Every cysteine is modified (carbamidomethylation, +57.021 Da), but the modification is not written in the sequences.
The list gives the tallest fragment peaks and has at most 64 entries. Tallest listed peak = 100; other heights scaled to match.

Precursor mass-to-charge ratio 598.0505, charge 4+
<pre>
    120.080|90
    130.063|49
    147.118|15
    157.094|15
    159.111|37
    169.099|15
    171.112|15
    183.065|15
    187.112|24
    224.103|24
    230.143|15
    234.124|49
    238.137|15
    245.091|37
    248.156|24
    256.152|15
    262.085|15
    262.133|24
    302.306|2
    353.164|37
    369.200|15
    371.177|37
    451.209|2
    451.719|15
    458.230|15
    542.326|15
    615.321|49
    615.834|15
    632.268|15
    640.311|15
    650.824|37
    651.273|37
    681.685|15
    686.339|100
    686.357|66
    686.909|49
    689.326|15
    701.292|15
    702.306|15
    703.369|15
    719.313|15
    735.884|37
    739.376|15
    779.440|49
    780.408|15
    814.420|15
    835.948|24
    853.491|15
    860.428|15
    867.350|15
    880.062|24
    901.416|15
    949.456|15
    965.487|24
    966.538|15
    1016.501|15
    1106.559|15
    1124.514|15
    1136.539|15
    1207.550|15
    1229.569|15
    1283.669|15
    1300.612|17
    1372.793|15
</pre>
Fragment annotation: 147.12: y1 +K, 248.16: y2 +T, 1229.57: y10, 615.32: y10²⁺, 1300.61: y11 +A, 650.82: y11²⁺, 686.36: y12²⁺ +A, 735.88: y13²⁺ +V, 835.95: y15²⁺ +LS, 632.27: b5, 719.31: b6 +S, 230.14: y2-H2O, 640.31: y5-NH3, 1283.67: y11-NH3, 245.09: b2-NH3, 701.29: b6-H2O, 702.31: b6-NH3, 814.42: b7-H2O, 901.42: b8-H2O, 234.12: a2, 120.08: F immonium, 615.83: y10²⁺ iso1
Proposed sequence: NFSPWSLSVAASTIDRDFFTK, highly likely
Molecular formula: C110H161N27O33; Precursor error: -0.9 ppm; Matched intensity: 40%; Bonds covered: 8 of 20; Observed mass: 2388.173 Da; Order not shown by the fragments: N1-W5, L7-S8, S12-F19

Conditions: The sample derives from Vitis vinifera. Digestion enzyme: trypsin. Instrument | TripleTOF 6600.